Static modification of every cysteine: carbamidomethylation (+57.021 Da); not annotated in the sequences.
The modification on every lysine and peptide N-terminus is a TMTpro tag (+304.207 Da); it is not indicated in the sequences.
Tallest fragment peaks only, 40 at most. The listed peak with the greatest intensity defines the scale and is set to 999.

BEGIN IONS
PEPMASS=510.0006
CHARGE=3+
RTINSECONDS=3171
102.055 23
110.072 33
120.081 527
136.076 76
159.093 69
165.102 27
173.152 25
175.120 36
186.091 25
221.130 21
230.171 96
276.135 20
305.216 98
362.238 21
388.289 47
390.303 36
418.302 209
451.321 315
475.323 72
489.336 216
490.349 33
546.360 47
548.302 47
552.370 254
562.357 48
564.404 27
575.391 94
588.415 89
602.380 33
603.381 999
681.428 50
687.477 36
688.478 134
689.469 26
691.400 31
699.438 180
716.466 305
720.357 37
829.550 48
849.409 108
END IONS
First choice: LANILFTK
Match confidence: secure
Elemental formula: C60[13C]14H124N12[15N]4O17
Theoretical neutral mass: 1526.9681 Da
Error: +7.7 ppm
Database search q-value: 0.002
Stretches of unproven order: none
Peak assignments: 120.081 Imm-F | 305.216 whole tag | 390.303 a_1 | 418.302 b_1 | 451.321 y_1 | 489.336 b_2 | 552.370 y_2 | 575.391 a_3 | 603.381 b_3 | 681.428 y_3-H2O | 699.438 y_3 | 716.466 b_4 | 829.550 b_5

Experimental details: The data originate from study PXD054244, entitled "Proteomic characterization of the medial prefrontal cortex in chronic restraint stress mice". The biological material was derived from Mus musculus. Sample conditions: material: medial prefrontal cortex. Digestion was done with trypsin. Run on Orbitrap Fusion Lumos.